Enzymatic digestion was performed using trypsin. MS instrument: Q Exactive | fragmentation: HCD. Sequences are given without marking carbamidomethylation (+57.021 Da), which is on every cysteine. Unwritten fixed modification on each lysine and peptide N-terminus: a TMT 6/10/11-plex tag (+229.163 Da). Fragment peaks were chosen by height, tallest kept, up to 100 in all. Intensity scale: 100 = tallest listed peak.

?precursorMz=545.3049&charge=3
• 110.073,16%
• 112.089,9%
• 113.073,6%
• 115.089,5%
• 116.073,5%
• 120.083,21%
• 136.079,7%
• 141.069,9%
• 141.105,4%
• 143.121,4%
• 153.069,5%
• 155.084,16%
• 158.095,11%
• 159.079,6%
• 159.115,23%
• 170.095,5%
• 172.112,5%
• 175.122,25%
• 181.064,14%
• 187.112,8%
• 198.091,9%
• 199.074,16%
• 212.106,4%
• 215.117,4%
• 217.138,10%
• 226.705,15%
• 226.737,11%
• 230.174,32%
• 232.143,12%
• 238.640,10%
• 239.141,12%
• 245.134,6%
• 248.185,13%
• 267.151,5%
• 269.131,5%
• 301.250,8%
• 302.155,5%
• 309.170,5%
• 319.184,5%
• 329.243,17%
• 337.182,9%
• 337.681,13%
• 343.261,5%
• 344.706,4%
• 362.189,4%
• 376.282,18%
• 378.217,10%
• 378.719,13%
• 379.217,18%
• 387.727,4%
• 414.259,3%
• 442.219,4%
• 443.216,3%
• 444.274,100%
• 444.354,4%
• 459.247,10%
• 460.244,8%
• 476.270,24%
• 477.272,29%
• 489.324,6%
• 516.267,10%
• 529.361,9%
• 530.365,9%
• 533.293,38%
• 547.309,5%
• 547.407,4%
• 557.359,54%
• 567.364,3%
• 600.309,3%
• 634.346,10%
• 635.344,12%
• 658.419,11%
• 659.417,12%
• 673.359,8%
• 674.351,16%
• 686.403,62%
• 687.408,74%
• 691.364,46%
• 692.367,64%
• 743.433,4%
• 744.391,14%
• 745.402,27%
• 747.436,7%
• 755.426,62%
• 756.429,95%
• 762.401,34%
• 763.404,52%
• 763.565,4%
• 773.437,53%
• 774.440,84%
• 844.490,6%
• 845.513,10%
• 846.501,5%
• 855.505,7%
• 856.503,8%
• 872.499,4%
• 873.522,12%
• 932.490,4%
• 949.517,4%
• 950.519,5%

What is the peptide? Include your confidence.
{"VDIESVAGTGPFGR": "high"}

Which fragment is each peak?
112.09  immonium R-NH3
120.08  immonium F
141.07  internal-GT-H2O
155.08  internal-GP
158.10  y_1-NH3
159.08  internal-GT
159.12  internal-SV-CO
175.12  y_1
187.11  internal-SV
215.12  y_2-NH3
217.14  internal-PF-CO
230.17  tag ion
232.14  y_2
238.64  y_4++
245.13  internal-PF
267.15  y_5++
301.25  a_1
302.16  internal-GPF
329.24  b_1
337.18  y_7-H2O++
362.19  y_3-NH3
379.22  y_3
444.27  b_2
459.25  y_4-NH3
476.27  y_4
516.27  y_5-NH3
529.36  a_3
533.29  y_5
557.36  b_3
634.35  y_6
673.36  y_7-H2O
686.40  b_4
691.36  y_7
744.39  y_8-H2O
755.43  b_5-H2O
762.40  y_8
773.44  b_5
872.50  b_6

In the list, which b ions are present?
b1, b2, b3, b4, b5 and b6.

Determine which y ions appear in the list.
y1, y2, y3, y4, y5, y6, y7 and y8.